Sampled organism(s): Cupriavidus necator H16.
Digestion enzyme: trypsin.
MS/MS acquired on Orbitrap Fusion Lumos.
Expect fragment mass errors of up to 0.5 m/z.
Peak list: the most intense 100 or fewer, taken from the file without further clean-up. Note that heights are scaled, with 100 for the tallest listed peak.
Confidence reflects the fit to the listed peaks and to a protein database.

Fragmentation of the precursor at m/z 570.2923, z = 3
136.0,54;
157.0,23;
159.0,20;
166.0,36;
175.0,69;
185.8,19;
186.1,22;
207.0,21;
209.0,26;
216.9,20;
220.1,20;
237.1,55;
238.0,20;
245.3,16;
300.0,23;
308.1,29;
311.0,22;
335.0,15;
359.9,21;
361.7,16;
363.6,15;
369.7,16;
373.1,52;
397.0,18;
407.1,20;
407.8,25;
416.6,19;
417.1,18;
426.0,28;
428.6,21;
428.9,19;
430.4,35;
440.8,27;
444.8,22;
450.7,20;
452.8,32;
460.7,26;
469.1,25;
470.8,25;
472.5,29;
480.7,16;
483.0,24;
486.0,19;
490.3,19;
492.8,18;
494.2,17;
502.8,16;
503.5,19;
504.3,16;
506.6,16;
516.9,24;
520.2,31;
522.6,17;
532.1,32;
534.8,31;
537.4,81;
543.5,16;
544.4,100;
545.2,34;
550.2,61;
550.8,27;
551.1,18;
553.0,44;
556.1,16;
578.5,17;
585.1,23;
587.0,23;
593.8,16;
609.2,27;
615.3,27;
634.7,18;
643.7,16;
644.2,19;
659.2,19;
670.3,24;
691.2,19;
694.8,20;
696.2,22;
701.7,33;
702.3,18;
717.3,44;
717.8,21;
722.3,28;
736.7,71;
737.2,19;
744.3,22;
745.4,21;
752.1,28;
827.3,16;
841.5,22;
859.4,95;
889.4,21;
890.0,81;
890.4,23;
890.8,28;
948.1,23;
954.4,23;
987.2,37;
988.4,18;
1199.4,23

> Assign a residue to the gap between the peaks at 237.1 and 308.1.
The difference is 71.0, which corresponds to alanine (A), residue mass 71.0.

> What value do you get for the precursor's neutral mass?
With 1.00728 as the proton mass, (m/z − 1.00728) × 3 = 1707.855 Da.

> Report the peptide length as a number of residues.
Residues: 16.

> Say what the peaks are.
| m/z | ion |
|---|---|
| 175.0 | y_1 +R |
| 544.4 | y_5 |
| 615.3 | y_6 +A |
| 744.3 | y_7 +E |
| 859.4 | y_8 +D |
| 430.4 | y_8++ |
| 987.2 | y_9 +Q |
| 494.2 | y_9++ |
| 550.8 | y_10++ +L |
| 643.7 | y_12++ +DA |
| 701.7 | y_13++ +D |
| 736.7 | y_14++ +A |
| 537.4 | y_15+++ +H |
| 237.1 | b_2 +VH |
| 308.1 | b_3 +A |
| 609.2 | b_6 +DDA |
| 722.3 | b_7 +L |
| 520.2 | b_5-H2O |
| 209.0 | a_2 |
| 361.7 | b_7++ or y_10-H2O+++ |
| 545.2 | y_5 iso1 |
| 988.4 | y_9 iso1 |

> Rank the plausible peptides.
1. VHADDALQDEAGKLAR (almost certain)

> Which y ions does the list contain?
y1, y5, y6, y7, y8, y9, y10, y12, y13, y14 and y15.

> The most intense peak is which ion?
m/z 544.4 is due to y_5, that is, the last 5 residues (GKLAR), charge 1+.

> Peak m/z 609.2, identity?
m/z 609.2 represents b_6, namely the first 6 residues (VHADDA), charge 1+.